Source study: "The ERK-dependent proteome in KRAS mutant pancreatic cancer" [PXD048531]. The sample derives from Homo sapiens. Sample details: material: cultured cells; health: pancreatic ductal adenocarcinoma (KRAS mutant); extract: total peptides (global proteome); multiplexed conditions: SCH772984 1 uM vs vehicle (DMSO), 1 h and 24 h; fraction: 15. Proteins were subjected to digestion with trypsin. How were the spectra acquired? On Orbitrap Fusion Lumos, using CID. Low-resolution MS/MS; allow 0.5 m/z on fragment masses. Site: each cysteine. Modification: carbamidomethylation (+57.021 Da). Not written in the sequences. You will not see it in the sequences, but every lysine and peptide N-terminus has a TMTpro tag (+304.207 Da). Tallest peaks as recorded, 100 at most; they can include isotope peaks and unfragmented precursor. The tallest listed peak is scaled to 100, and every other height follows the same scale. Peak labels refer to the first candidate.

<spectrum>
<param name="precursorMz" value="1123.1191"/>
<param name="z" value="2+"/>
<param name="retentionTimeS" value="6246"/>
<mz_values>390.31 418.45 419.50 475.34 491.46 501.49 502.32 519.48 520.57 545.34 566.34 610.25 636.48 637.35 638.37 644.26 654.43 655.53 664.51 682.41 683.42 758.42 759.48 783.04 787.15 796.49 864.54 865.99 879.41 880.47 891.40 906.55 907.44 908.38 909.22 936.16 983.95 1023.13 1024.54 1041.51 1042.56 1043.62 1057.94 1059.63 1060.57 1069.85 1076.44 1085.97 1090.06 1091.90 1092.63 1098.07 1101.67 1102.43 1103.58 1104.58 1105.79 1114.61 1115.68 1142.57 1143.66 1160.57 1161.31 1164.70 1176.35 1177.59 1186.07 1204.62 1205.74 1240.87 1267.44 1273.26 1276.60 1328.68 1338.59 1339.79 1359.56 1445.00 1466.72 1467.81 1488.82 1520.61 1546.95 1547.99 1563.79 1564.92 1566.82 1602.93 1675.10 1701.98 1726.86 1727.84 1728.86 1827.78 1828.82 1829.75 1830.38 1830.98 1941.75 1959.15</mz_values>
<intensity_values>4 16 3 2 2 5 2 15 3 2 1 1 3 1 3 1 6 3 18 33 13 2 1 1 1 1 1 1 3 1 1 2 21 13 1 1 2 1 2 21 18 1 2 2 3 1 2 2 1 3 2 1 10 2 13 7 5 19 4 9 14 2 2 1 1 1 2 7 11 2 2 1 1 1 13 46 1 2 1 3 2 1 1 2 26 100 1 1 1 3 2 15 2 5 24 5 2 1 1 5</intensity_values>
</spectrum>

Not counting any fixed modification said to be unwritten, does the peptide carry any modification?
Nope.

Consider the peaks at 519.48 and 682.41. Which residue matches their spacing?
Subtraction gives 162.93, which matches the residue mass of tyrosine (Y) (163.06).

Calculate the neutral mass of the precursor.
Take the m/z, subtract 1.00728, multiply what remains by 2, and you get 2244.224 Da.

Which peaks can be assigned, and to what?
y6 (758.42), y8 +PW (1041.51), y9 +T (1142.57), y11 +PV (1338.59), y13 +PQ (1563.79), y15 +TY (1827.78), b2 +LT (519.48), b3 +Y (682.41), b5 +PQ (907.44), b7 +PV (1103.58), b8 +T (1204.62), b13 (1828.82), a1 (390.31), a3 (654.43), a5 (879.41), b2 M+1 (520.57), b3 M+1 (683.42), y6 M+1 (759.48), b5 M+1 (908.38), b7 M+1 (1104.58), b13 M+1 (1829.75)

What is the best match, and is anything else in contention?
LTYPQPVTPWNVQELR, very high, 99%

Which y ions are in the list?
y6, y8, y9, y11, y13 and y15.

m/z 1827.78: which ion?
The peak at m/z 1827.78 belongs to y15, i.e. the last 15 residues (TYPQPVTPWNVQELR), charge 1+.

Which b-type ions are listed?
b2, b3, b5, b7, b8 and b13.

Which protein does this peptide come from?
DNA-directed RNA polymerase I subunit RPA1 (POLR1A, O95602), residues 466 to 481.